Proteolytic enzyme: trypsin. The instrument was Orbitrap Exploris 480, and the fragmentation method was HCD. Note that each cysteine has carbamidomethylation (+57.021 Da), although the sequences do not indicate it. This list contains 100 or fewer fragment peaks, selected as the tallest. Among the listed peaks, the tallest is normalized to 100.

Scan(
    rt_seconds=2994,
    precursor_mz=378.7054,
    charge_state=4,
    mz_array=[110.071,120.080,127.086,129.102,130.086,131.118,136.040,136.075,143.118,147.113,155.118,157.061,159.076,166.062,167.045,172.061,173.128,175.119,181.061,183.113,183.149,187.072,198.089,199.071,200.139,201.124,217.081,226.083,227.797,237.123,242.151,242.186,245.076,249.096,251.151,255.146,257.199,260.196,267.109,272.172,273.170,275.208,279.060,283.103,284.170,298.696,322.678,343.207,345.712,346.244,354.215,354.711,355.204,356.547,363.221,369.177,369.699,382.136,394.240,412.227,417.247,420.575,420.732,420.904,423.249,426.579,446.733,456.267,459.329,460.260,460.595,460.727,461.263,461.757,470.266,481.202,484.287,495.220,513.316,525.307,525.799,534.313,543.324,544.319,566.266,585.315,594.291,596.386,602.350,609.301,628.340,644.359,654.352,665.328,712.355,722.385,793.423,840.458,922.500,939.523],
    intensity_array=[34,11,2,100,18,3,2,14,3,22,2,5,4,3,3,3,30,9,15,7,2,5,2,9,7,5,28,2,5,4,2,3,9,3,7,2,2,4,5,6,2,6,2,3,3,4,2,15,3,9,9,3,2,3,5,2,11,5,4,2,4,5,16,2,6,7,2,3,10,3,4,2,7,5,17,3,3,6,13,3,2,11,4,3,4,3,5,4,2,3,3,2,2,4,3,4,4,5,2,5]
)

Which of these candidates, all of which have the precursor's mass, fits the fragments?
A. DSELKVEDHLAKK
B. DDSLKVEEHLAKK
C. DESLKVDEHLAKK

Choose C, DESLKVDEHLAKK. Matching the b and y ions to the spectrum gives 13 for A, 7 for B and 16 for C.

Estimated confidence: 0.99
Peak assignments: y1 = 147.113, y2 = 275.208, y3 = 346.244, y4 = 459.329, y5 = 596.386, y5++ = 298.696, y6++ = 363.221, y7 = 840.458, y7++ = 420.732, y8 = 939.523, y8++ = 470.266, y9++ = 534.313, y9+++ = 356.547, y10+++ = 394.240, y11+++ = 423.249, b2 = 245.076, y1-H2O = 129.102, y1-NH3 = 130.086, y2-H2O = 257.199, y6-H2O++ = 354.215, y8-NH3 = 922.500, y8-H2O++ = 461.263, y8-NH3++ = 461.757, y9-H2O++ = 525.307, y9-NH3++ = 525.799, b6-H2O = 654.352, a2 = 217.081, int. DEH = 382.136, int. VDEH = 481.202, int. DEHL = 495.220, imm H = 110.071